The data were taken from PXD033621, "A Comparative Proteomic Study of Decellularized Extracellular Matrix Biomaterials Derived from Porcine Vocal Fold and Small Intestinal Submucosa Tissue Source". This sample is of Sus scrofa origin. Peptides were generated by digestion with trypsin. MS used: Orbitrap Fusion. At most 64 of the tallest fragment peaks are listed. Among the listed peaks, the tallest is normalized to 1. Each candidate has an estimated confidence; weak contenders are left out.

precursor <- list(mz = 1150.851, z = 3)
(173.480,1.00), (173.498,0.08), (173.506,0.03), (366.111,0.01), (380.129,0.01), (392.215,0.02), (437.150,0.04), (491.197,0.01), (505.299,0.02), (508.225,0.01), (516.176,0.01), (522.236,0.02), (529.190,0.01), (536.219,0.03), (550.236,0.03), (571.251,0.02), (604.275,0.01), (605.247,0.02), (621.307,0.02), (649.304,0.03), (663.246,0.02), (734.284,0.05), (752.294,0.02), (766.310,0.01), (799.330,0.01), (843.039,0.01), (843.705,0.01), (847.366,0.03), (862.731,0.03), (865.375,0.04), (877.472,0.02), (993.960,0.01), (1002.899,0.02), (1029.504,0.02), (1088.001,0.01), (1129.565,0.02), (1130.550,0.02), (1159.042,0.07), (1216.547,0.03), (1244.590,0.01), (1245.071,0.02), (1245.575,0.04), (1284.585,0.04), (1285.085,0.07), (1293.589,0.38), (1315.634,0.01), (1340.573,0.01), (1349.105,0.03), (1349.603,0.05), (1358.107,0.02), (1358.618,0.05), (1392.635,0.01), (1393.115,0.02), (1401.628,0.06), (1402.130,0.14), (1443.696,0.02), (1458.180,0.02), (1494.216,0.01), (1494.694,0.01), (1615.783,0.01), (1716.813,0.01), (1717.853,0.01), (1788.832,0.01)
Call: VGC(+58.01)FALSEPGN(+0.98)GSDAGAAATTAQADHDSWVLSGTK 0.98
Mods: carboxymethylation on C3 and deamidation on N11
Formula: C145H220N40O56S
Intensity explained: 50%
Backbone bonds with an ion: 19 of 34
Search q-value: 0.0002
Fragment assignments: 1293.589 is y27++; 1402.130 is y29++ M+1; 1285.085 is y27-NH3++; 1159.042 is y24++; 1401.628 is y29++; 1349.603 is y28-NH3++; 1358.618 is y28++ M+1; 1245.575 is y26++ M+1; 865.375 is b8; 1284.585 is y27-H2O++; 437.150 is internal GC(+58.01)FA; 649.304 is b6; 1216.547 is y25++; 536.219 is b5; 847.366 is b8-H2O; 1349.105 is y28-H2O++; 1245.071 is y26++; 505.299 is y5; 1458.180 is y30++; 621.307 is a6; 1129.565 is y10; 1393.115 is y29-NH3++; 1029.504 is y21++; 877.472 is y8; 1130.550 is y23++; 392.215 is y4; 1358.107 is y28++; 1443.696 is y13; 993.960 is y20++; 529.190 is internal PGN(+0.98)GSD; 1716.813 is y16; 1315.634 is y12; 380.129 is internal C(+58.01)FA; 1392.635 is y29-H2O++; 1244.590 is y11; 508.225 is a5; 366.111 is internal GC(+58.01)F; 1615.783 is y15